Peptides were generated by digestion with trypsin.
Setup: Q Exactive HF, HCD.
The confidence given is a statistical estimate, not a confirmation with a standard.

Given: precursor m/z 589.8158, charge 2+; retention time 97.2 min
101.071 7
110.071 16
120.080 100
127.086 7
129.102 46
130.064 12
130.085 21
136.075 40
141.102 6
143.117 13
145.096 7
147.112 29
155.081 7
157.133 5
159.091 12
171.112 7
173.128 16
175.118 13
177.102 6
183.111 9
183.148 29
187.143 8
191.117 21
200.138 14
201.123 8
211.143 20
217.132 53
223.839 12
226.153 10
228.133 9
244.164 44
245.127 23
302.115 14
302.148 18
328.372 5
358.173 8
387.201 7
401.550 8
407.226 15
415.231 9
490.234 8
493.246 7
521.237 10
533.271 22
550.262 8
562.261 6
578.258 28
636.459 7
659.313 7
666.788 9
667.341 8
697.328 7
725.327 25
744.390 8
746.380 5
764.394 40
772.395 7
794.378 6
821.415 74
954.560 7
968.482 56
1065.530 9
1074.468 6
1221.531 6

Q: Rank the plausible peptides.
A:
  LPFGPPYYPK: confident, 99%

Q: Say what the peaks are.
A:
ion	m/z
immonium F	120.080
internal GP-CO	127.086
y1-H2O	129.102
y1-NH3	130.085
immonium Y	136.075
y1	147.112
internal GP	155.081
a2	183.148
b2	211.143
internal PF-CO	217.132
y2-H2O	226.153
y2	244.164
internal PF	245.127
internal PFG	302.148
internal PPY	358.173
y3	407.226
b4	415.231
internal PPYY	521.237
y9++	533.271
internal PFGPPY	659.313
y5	667.341
y6	764.394
b7	772.395
y7	821.415
y8	968.482
y9	1065.530

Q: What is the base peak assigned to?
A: The signal at m/z 120.080 is annotated immonium F: the immonium ion of phenylalanine.

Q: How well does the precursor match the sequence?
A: By calculation the m/z is 589.8159, which means an error of -0.1 ppm.

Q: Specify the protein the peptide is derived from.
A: GTPase ERA-like, chloroplastic (At5g66470, Q8VZ74, Arabidopsis thaliana), residues 296 to 305 (not unique: other genes encoding it, 3).

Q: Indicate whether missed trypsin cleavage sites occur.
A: Missed sites: 0.